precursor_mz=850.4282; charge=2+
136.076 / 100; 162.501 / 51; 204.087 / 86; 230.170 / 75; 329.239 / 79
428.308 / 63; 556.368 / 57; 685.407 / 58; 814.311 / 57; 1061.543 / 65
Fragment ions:
329.239 → b1
428.308 → b2
556.368 → b3
685.407 → b4
1061.543 → b7
136.076 → immonium Y
230.170 → intact tag
Peptide call: [TMT6plex]-VVQEFNDPFYGGV (very likely, 90%)
Molecular formula: C77[13C]4H115N16[15N]O23 | Share of listed intensity explained: 72% | Backbone bonds with an ion: 5 of 12 | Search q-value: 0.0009 | From protein: Claudin (cldn15la, B8JLG4) | Residues: 142-154 | Organism: Danio rerio | Observed mass: 1698.842 Da | Specificity: one end was not made by the enzyme

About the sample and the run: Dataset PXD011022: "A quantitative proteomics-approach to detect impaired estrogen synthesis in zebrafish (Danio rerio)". Organism: Danio rerio. Tissue homogenized in urea/thiourea/CHAPS/TEAB; TCEP reduction, iodoacetamide alkylation, overnight trypsin digestion; TMT-6plex labelling and pooling; nanoLC gradient 5–95% acetonitrile, data-dependent acquisition on Q Exactive. Sample details: material: liver; time: 21 days exposure. Proteolysis was carried out with trypsin. Instrument = Q Exactive.